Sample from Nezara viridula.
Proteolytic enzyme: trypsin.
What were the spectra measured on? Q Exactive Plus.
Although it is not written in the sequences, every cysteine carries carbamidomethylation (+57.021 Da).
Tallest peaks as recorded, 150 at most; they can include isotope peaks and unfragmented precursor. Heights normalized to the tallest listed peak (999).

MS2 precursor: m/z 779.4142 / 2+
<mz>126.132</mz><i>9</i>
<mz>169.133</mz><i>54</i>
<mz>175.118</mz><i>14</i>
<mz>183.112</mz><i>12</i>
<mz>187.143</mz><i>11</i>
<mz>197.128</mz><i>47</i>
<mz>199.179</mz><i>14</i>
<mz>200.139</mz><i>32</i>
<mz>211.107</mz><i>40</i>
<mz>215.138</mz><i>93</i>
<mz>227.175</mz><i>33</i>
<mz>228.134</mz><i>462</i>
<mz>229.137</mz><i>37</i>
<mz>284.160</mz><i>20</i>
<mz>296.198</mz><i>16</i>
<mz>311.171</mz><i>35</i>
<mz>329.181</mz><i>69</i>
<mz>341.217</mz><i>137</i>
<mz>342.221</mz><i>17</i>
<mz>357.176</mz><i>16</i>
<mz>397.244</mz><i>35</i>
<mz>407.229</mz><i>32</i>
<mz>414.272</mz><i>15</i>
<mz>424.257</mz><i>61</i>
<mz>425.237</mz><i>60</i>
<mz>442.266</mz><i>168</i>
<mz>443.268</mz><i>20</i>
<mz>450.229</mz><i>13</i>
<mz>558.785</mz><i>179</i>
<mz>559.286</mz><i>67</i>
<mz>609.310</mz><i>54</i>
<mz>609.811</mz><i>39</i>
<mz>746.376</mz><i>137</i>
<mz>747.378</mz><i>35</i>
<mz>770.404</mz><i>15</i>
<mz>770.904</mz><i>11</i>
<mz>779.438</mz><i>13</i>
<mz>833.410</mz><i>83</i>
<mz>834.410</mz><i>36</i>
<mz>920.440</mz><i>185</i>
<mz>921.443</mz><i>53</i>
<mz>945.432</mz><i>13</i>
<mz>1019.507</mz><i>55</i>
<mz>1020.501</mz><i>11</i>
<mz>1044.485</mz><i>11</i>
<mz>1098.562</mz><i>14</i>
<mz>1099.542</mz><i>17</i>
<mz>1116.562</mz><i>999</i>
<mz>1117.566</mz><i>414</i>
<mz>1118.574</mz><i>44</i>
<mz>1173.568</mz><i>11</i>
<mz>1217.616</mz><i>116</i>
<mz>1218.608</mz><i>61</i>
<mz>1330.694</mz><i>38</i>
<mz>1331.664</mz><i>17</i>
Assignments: y1 +R 175.12, y4 +TSS 450.23, y7 +PAQ 746.38, y8 +S 833.41, y9 +S 920.44, y10 +V 1019.51, y11 +P 1116.56, y11²⁺ 558.79, y12 +T 1217.62, y12²⁺ 609.31, y13 +I 1330.69, b2 +LN 228.13, b3 +I 341.22, b4 +T 442.27, y11-H2O 1098.56, y11-NH3 1099.54, b2-NH3 211.11, b4-H2O 424.26, b4-NH3 425.24, a2 200.14, a4 414.27, precursor-H2O²⁺ 770.40, internal PV-CO 169.13, internal IT-CO 187.14, internal PV 197.13, internal IT 215.14, internal PVS 284.16, internal NIT-H2O 311.17, internal NIT 329.18, b2+i 229.14, b3+i 342.22, b4+i 443.27, y11²⁺+i 559.29, y12²⁺+i 609.81, y7+i 747.38, precursor-H2O²⁺+i 770.90, y8+i 834.41, y9+i 921.44, y11+i 1117.57, y11+2i 1118.57, y12+i 1218.61
Match: LNITPVSSPAQTSSR (confident, 99%)
Mods: none; Chemical formula: C65H112N20O24; Theoretical neutral mass: 1556.8158 Da; Precursor error: -1.3 ppm; From protein: Lamin Dm0 (NEZAVI_LOCUS4859, A0A9P0ECP2); Position in protein: 406-420; Precursor neutral mass: 1556.814 Da